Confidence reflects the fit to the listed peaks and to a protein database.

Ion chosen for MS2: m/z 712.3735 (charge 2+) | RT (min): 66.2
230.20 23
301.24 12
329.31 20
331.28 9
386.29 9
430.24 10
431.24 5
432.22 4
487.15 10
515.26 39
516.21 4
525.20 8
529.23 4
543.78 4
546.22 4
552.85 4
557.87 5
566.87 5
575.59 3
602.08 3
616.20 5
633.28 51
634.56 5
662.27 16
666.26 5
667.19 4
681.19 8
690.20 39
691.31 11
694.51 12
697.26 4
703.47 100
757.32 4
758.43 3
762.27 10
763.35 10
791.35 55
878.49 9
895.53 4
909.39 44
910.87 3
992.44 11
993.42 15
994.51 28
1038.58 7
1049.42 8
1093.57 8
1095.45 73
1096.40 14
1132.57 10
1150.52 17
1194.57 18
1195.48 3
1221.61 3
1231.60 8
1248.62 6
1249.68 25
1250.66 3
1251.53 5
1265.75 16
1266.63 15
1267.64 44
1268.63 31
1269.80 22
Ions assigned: [(432.22, "y4"), (546.22, "y5 +N"), (633.28, "y6 +S"), (762.27, "y7 +E"), (909.39, "y8 +F"), (1038.58, "y9 +E"), (1095.45, "y10 +G"), (329.31, "b1 +(tmt)-V"), (386.29, "b2 +G"), (515.26, "b3 +E"), (662.27, "b4 +F"), (791.35, "b5 +E"), (878.49, "b6 +S"), (992.44, "b7 +N"), (1049.42, "b8 +G"), (1150.52, "b9 +T"), (1249.68, "b10 +V"), (529.23, "y5-NH3"), (616.20, "y6-NH3"), (1132.57, "b9-H2O"), (1231.60, "b10-H2O"), (301.24, "a1"), (487.15, "a3"), (763.35, "a5"), (1221.61, "a10"), (703.47, "precursor-H2O++"), (516.21, "b3 iso1"), (1096.40, "y10 iso1"), (1250.66, "b10 iso1")]
Top hit: (tmt)-VGEFESNGTVR
Confidence: very high
Mods: a TMT 6/10/11-plex tag on the N-terminus | Calculated monoisotopic mass: 1422.7306 Da | Precursor error: +1.3 ppm | Matched intensity: 59% | Backbone bonds with an ion: 10 of 10 | Source protein: Polymer-forming cytoskeletal family protein (PAPYR_5260, A0ABQ8UIC7) | Residues: 28-38 | Observed mass: 1422.732 Da | Residues whose order the peaks leave open: none

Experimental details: Sample species: Paratrimastix pyriformis. Conditions of this sample: material: cells; tmt channels: differential centrifugation subcellular fractions (LOPIT). The proteins were cleaved with trypsin. Instrument = Orbitrap Fusion; fragmentation = CID. The fragment scans are low resolution (about ±0.5 m/z).